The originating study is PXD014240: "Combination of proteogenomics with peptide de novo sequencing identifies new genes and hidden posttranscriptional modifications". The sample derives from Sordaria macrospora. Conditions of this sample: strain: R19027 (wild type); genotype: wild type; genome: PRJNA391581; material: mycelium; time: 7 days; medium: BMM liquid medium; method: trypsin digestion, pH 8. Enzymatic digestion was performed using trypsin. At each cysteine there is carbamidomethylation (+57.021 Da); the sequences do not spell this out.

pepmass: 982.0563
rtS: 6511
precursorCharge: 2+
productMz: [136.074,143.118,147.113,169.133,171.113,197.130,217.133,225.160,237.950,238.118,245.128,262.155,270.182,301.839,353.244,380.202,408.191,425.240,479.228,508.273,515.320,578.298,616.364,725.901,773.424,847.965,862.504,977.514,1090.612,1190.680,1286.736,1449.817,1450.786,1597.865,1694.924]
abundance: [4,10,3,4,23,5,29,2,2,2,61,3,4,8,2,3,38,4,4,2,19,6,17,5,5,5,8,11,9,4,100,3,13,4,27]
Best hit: AVVPFYPVLDFVTPSALK
How sure: 0.90
Elemental formula: C97H147N19O24 | Error: +5.8 ppm | Bond coverage: 9 of 17 | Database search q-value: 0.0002 | Species: Sordaria macrospora | Measured neutral mass: 1962.098 Da | Residues the ladder does not order: A1-V2, P4-F5, P7-V8, L9-D10, F11-V12, P14-L17
Assignments: 147.113 [y1], 515.320 [y5], 616.364 [y6], 862.504 [y8], 1090.612 [y10], 1286.736 [y12], 1449.817 [y13], 171.113 [b2], 270.182 [b3], 143.118 [a2], 169.133 [internal VP-CO], 197.130 [internal VP], 217.133 [internal PF-CO], 245.128 [internal PF], 408.191 [internal PFY], 425.240 [internal PVLD], 136.074 [Imm-Y]